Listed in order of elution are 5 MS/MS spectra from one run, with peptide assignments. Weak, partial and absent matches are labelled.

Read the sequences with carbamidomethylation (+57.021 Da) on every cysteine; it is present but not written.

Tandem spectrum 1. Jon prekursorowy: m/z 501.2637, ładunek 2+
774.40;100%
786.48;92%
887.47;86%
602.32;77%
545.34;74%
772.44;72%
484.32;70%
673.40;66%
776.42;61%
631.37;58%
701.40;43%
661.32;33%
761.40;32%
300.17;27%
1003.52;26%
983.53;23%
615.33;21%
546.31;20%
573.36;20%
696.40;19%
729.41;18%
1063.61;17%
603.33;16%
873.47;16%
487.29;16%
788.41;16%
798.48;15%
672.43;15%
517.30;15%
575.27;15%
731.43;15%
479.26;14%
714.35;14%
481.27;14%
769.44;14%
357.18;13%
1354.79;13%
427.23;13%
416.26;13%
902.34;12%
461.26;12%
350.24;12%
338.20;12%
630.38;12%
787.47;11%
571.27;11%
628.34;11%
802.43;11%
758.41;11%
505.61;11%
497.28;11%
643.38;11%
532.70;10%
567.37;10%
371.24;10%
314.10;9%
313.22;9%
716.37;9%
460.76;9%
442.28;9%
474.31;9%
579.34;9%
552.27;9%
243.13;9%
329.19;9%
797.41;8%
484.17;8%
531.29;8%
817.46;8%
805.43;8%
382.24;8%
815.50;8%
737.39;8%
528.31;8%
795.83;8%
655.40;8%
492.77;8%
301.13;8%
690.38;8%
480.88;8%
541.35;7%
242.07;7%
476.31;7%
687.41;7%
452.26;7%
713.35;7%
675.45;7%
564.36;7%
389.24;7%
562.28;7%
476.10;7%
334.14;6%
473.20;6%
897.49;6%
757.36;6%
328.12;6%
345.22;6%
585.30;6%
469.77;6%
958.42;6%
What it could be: not identified
Precursor neutral mass: 1000.513 Da

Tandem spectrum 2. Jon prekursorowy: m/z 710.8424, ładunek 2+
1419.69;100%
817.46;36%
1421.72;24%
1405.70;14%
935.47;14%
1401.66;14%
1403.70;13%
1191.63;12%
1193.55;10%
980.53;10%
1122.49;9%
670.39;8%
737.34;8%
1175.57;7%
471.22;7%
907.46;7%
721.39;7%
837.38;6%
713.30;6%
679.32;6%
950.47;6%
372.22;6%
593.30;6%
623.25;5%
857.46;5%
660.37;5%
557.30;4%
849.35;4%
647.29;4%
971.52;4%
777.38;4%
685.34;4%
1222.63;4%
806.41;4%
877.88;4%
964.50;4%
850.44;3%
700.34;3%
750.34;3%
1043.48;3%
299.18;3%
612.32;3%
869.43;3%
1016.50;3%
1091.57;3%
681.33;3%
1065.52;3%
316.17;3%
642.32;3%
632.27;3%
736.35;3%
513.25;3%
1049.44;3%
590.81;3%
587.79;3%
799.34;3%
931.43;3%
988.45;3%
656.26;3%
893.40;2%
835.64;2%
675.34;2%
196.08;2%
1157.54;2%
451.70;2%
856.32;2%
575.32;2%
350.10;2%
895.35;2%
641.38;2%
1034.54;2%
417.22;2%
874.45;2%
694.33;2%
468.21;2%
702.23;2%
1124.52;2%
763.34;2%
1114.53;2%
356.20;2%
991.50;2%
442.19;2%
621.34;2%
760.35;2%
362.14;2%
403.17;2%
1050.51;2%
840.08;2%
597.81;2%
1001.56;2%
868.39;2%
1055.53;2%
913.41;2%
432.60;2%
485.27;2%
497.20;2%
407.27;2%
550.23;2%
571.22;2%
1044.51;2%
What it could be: no confident match
Precursor neutral mass: 1419.670 Da

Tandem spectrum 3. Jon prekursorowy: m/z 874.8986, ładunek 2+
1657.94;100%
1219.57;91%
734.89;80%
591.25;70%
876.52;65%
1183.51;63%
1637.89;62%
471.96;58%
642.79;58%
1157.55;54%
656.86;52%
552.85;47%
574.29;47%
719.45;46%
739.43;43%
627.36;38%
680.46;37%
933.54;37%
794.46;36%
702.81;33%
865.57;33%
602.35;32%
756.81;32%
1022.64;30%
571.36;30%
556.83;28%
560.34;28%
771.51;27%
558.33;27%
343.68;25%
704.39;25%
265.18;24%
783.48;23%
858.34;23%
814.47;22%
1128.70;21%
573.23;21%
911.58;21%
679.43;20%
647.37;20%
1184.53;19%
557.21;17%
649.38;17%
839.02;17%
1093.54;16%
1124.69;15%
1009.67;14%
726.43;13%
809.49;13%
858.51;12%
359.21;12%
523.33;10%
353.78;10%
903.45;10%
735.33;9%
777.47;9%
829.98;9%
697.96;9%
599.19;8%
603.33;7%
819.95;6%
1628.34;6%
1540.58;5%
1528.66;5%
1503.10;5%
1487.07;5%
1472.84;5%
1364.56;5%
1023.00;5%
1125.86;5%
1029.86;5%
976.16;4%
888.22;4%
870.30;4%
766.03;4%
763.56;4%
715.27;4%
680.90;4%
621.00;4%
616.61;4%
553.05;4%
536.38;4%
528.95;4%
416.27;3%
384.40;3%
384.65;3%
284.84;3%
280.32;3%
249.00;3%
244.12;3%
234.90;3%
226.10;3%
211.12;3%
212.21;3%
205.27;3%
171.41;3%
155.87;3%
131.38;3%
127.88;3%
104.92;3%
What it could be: no peptide assigned
Precursor neutral mass: 1747.783 Da

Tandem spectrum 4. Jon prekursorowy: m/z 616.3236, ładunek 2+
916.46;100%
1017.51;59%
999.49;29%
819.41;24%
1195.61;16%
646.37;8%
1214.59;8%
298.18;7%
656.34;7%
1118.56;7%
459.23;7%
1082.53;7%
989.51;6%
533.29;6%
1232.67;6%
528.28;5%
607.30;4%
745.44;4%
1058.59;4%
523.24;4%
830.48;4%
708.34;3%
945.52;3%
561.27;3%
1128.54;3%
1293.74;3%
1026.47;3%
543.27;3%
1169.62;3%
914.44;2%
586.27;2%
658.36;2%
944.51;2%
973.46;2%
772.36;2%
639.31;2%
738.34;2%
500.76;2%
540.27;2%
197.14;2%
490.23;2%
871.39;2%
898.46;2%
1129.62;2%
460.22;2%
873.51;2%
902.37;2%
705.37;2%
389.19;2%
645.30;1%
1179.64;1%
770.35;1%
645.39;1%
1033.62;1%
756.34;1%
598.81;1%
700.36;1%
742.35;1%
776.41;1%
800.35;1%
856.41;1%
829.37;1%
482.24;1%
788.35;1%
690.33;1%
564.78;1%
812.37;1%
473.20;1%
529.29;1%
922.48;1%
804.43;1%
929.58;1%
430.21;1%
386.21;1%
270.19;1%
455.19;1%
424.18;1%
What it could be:
  IEDEVLFPNR 0.85
  other 0.15
Calculated mass: 1230.6245 Da; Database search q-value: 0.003; Precursor neutral mass: 1230.633 Da
Peak annotations: 386.21 [y3]; 533.29 [y4]; 586.27 [b5]; 646.37 [y5]; 745.44 [y6]; 989.51 [y8]; 1118.56 [y9]

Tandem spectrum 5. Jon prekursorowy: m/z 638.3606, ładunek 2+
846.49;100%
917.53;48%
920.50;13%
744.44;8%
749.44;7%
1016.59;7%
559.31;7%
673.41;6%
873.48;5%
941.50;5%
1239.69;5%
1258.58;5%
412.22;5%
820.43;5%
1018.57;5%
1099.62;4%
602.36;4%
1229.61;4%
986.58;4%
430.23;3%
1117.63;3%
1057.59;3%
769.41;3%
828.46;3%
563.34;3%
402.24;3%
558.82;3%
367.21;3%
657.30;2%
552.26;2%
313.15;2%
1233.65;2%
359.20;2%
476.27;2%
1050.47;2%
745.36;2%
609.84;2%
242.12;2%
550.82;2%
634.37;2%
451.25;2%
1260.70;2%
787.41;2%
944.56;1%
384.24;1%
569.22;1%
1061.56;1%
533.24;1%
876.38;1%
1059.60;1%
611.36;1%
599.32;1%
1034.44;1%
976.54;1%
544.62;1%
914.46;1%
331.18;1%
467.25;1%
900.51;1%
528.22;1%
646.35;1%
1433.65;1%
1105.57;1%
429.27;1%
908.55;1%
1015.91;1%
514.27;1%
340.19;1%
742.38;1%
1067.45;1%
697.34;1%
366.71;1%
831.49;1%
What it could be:
  FAALEAAGVAVTR 0.75
  other 0.25
Precursor neutral mass: 1274.707 Da
Peak annotations: 514.27 [b5-H2O]; 602.36 [y6]; 673.41 [y7]; 744.44 [y8]; 873.48 [y9]; 986.58 [y10]; 1057.59 [y11]

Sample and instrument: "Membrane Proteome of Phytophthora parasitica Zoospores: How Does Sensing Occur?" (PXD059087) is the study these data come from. Material from Phytophthora nicotianae was analysed. Sample conditions: material: zoospore flagella membrane fraction; time: zoospore stage; medium: V8 liquid medium, then 2% water agar for 7 days, zoospores released in water; extract: membrane-enriched (Mem-PER), SDS-PAGE gel band in-gel tryptic digest. Protein cleavage by trypsin. Instrument | timsTOF Pro.